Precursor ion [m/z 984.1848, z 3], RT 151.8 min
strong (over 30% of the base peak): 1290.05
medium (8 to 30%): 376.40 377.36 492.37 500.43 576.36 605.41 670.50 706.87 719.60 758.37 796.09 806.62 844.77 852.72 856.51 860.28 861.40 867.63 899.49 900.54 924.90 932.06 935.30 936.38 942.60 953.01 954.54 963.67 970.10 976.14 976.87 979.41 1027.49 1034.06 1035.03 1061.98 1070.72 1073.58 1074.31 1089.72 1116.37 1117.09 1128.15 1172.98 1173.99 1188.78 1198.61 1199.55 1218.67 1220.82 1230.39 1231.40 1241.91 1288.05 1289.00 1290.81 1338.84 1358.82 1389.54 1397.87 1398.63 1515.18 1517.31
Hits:
1. [TMT6plex]-FDLNSPWEAFPAYRQPPESLK[TMT6plex] - 0.99
Mods: a TMT 6/10/11-plex tag on the N-terminus and a TMT 6/10/11-plex tag on K21; Molecular formula: C133[13C]8H206N30[15N]2O37; Calculated monoisotopic mass: 2949.5431 Da; Error: -3.6 ppm; Intensity explained: 26%; Bond coverage: 10 of 20; Protein match: NADH dehydrogenase [ubiquinone] iron-sulfur protein 3, mitochondrial (Ndufs3, Q9DCT2); Location: 232-252; Taxon: Mus musculus
Labelled peaks: 376.40: y1 +K[TMT6plex], 576.36: y3 +SL, 899.49: y6 +PPE, 1230.39: y19^2, 492.37: b2 +[TMT6plex]-FD, 605.41: b3 +L, 719.60: b4 +N, 806.62: b5 +S, 1089.72: b7 +PW, 1218.67: b8 +E, 1290.05: b9 +A, 758.37: y11^2 or b11-18^2

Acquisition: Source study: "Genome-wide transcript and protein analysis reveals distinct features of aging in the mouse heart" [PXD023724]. Species of origin: Mus musculus. The sample was digested using trypsin. Spectra were acquired by CID fragmentation; the instrument was Orbitrap Fusion. MS2 resolution: low (0.5 m/z tolerance).